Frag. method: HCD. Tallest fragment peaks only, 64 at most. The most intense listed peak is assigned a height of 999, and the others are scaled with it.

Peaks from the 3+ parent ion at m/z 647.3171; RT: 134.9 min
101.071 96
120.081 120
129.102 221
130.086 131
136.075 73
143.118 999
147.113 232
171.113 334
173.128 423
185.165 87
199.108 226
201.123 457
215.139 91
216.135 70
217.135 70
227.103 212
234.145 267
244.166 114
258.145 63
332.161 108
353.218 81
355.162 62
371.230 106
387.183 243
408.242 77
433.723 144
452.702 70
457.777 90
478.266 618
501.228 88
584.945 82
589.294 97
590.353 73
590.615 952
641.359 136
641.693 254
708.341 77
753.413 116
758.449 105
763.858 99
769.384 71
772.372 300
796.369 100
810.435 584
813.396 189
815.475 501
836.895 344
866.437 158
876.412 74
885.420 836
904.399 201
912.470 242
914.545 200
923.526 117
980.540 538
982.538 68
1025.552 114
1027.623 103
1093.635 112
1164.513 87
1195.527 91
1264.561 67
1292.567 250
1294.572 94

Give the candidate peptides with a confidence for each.
- AVPEQFRDMPYQPFSK (prob. 99%)

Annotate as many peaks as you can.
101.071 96 imm Q
120.081 120 imm F
129.102 221 y1-H2O
130.086 131 y1-NH3
136.075 73 imm Y
143.118 999 a2
147.113 232 y1
171.113 334 b2
173.128 423 n/a
185.165 87 n/a
199.108 226 internal PE-CO
201.123 457 n/a
215.139 91 n/a
216.135 70 y2-H2O
217.135 70 n/a
227.103 212 internal PE
234.145 267 y2
244.166 114 n/a
258.145 63 n/a
332.161 108 internal PFS
353.218 81 n/a
355.162 62 internal PEQ
371.230 106 n/a
387.183 243 n/a
408.242 77 n/a
433.723 144 y7++
452.702 70 n/a
457.777 90 n/a
478.266 618 y4
501.228 88 n/a
584.945 82 n/a
589.294 97 y5-NH3
590.353 73 n/a
590.615 952 y14+++
641.359 136 n/a
641.693 254 n/a
708.341 77 y11++
753.413 116 n/a
758.449 105 n/a
763.858 99 y12-NH3++
769.384 71 y6
772.372 300 y12++
796.369 100 n/a
810.435 584 n/a
813.396 189 n/a
815.475 501 n/a
836.895 344 y13++
866.437 158 y7
876.412 74 y14-H2O++
885.420 836 y14++
904.399 201 n/a
912.470 242 n/a
914.545 200 n/a
923.526 117 n/a
980.540 538 n/a
982.538 68 n/a
1025.552 114 n/a
1027.623 103 n/a
1093.635 112 n/a
1164.513 87 n/a
1195.527 91 n/a
1264.561 67 n/a
1292.567 250 n/a
1294.572 94 n/a